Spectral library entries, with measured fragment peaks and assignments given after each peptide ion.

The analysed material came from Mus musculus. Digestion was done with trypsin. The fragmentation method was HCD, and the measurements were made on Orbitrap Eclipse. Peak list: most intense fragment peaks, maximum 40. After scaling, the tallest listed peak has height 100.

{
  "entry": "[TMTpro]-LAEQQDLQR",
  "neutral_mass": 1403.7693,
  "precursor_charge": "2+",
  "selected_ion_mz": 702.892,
  "mz_values": [110.071,149.325,149.335,149.344,149.355,149.364,149.375,149.385,149.396,175.119,181.545,227.102,230.170,233.180,286.151,305.214,319.160,390.303,416.261,418.298,451.320,489.335,575.348,618.377,659.345,670.901,714.341,746.437,787.404,916.447,987.485,989.521,1175.613,1226.610,1227.614,1231.628,1243.639,1244.638,1247.649,1249.656],
  "intensity_values": [22.5,8.1,12.0,19.8,32.7,49.1,31.6,19.3,10.8,46.2,37.1,8.4,18.7,9.9,11.3,17.1,7.8,13.3,95.6,33.8,9.4,21.2,8.2,18.9,8.3,8.7,8.7,12.5,23.8,10.1,25.3,39.0,13.1,9.3,15.8,15.4,57.1,100.0,63.9,97.8],
  "ann": ["","","","","","","","","","y1","","","","","y2-NH3","whole tag","","a1","y3","b1","","b2","","b3","y5","","","b4","y6","y7","y8","b6","","","","","","","",""]
}
Match probability: 0.99

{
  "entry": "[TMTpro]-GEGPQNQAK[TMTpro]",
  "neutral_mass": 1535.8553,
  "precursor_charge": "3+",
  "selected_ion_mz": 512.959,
  "mz_values": [115.086,155.081,172.108,175.119,181.549,226.082,226.118,230.170,233.180,243.109,305.214,316.706,322.688,323.135,332.156,362.236,365.214,388.288,450.317,451.320,463.283,477.263,480.788,491.278,520.304,522.357,530.289,547.297,548.300,548.372,633.389,650.415,662.379,745.416,764.458,773.411,864.453,867.463,870.471,887.454],
  "intensity_values": [7.9,3.9,4.2,3.7,3.1,5.5,8.2,7.9,3.8,3.2,12.2,4.7,3.9,5.1,3.9,12.6,4.4,7.8,3.1,54.3,5.8,3.0,2.9,32.4,4.4,43.1,23.9,5.7,100.0,6.9,5.0,5.2,4.4,5.1,5.7,15.4,3.8,3.8,3.4,4.4],
  "ann": ["","int GP","","","","","int PQ","","","int QN","whole tag","","","","","b1","","","","y1","a2","","","b2","a3","y2","b3-H2O","","b3","","y3-NH3","y3","","a5","y4","b5","","","","b6"]
}
Match probability: 0.99

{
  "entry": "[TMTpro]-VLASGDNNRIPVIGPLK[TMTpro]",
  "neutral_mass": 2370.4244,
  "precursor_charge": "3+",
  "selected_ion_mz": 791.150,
  "mz_values": [110.071,120.081,175.119,181.545,230.170,232.177,233.180,245.128,305.214,323.225,362.207,376.287,388.287,404.282,418.298,451.320,517.367,564.404,588.403,616.339,661.456,675.436,718.478,762.980,770.941,831.561,847.483,856.496,892.521,928.540,984.581,985.082,1027.682,1070.635,1097.639,1105.651,1106.151,1214.644,1364.815,1369.834],
  "intensity_values": [10.3,8.5,9.0,27.4,54.4,9.0,23.7,12.7,50.4,9.7,17.9,37.1,9.6,100.0,11.6,75.4,36.6,8.6,29.9,34.8,31.9,12.8,59.0,28.2,16.5,21.3,26.7,11.2,9.2,13.8,14.6,24.5,37.0,12.8,12.3,18.6,77.1,9.6,10.5,9.2],
  "ann": ["","","","","","","","","whole tag","","","a1","","b1","","y1","b2","y2","b3","b9(2+)","y3","b4","y4","y11(2+)","b12(2+)","y5","b6","","y14(2+)","","y16(2+)","y16(2+) M+1","y7","","","","","b9-NH3","",""]
}
Match probability: 0.99

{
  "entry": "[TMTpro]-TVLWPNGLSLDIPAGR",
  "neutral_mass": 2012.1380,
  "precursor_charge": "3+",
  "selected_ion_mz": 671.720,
  "mz_values": [159.092,167.081,173.128,175.119,184.108,187.086,212.103,251.114,269.125,316.151,337.187,340.198,354.214,383.204,400.230,406.262,452.214,477.336,487.320,505.330,513.314,536.809,590.420,617.412,618.414,628.341,697.351,707.389,741.425,760.504,776.498,778.426,804.493,828.457,941.540,945.514,998.561,1112.604,1192.632,1209.656],
  "intensity_values": [38.8,2.8,3.3,6.0,3.3,5.6,14.1,2.9,27.9,4.7,14.0,3.7,6.5,12.4,37.6,18.6,2.8,5.7,5.4,46.6,60.6,4.6,9.7,4.9,100.0,23.1,2.8,3.5,13.7,5.5,17.8,5.2,44.8,48.1,6.0,2.8,17.7,13.6,5.4,20.3],
  "ann": ["imm. W","","","y1","int PN-CO","","int PN","","int PNG","int SLD","","","","y4-NH3","y4","b1","","a2","b2-H2O","b2","y5","","a3","","b3","y6","","","y7","","a4","","b4","y8","y9","","y10","y11","y12-NH3","y12"]
}
Match probability: 0.99